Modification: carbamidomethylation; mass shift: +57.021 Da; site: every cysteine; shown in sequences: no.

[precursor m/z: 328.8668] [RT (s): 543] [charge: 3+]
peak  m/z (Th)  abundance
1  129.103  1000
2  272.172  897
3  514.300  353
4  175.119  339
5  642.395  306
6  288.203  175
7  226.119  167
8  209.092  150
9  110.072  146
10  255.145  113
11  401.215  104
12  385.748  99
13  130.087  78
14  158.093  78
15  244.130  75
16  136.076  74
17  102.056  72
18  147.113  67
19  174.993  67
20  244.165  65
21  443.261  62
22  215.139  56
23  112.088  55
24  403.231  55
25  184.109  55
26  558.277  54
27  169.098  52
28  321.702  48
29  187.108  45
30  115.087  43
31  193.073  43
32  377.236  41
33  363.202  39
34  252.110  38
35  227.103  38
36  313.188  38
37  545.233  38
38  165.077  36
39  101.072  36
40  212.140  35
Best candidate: VDKKIEPR (almost certain, 99%)
Formula: C43H77N13O13
Calculated mass: 983.5764 Da
Precursor error: +2.2 ppm
Bond coverage: 7 of 7
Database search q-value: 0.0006
Measured neutral mass: 983.579 Da
Order taken from the database: none
Matched peaks:
* 272.172 = y2
* 514.300 = y4
* 175.119 = y1
* 642.395 = y5
* 209.092 = internal-EP-H2O
* 255.145 = y2-NH3
* 401.215 = y3
* 385.748 = y6^2
* 158.093 = y1-NH3
* 244.130 = internal-DK
* 102.056 = E immonium
* 443.261 = y7^2
* 112.088 = R-NH3 immonium
* 321.702 = y5^2
* 187.108 = a2
* 377.236 = y6-NH3^2
* 227.103 = internal-EP
* 313.188 = y5-NH3^2

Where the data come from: The proteins underwent trypsin digestion. For these measurements the instrument was Q Exactive HF and fragmentation was done by HCD.